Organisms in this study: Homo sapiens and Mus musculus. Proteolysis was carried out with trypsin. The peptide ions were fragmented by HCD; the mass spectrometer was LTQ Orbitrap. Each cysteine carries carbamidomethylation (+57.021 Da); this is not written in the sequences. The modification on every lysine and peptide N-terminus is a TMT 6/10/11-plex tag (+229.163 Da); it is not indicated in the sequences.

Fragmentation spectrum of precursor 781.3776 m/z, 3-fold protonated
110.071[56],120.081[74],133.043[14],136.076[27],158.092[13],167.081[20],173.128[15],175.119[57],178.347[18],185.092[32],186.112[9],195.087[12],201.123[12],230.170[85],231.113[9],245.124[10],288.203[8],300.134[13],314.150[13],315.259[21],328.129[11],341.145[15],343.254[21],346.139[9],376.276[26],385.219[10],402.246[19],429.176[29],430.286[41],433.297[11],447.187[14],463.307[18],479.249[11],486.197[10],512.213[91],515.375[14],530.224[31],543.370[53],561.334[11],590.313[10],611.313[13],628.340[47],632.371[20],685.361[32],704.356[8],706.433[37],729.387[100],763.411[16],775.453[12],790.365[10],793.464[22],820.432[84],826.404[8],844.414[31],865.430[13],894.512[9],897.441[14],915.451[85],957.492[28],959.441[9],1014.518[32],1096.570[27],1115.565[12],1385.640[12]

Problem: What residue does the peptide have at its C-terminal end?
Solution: Arginine, i.e. R.

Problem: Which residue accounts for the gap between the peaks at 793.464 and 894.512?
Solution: The interval measures 101.048 and matches threonine (T), residue mass 101.048.

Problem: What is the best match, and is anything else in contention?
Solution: LSIYSTSDCEHGMASVISR (99%)

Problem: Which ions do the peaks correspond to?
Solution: 175.119 y1; 561.334 y5; 632.371 y6; 763.411 y7; 820.432 y8; 957.492 y9; 479.249 y9 2+; 343.254 b1; 430.286 b2; 543.370 b3; 706.433 b4; 793.464 b5; 894.512 b6; 1096.570 b8; 1385.640 b10; 790.365 b12 2+; 158.092 y1-NH3; 245.124 y2-NH3; 775.453 b5-H2O; 315.259 a1; 515.375 a3; 110.071 imm(H); 133.043 imm(C(cam)); 136.076 imm(Y); 230.170 cleaved tag

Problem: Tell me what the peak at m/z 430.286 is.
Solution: m/z 430.286 is identified as b2, representing the first 2 residues (LS), charge 1+.

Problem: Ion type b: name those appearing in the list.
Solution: b1, b2, b3, b4, b5, b6, b8, b10 and b12.

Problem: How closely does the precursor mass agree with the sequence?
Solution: By calculation the m/z is 781.3821, which means an error of -5.8 ppm.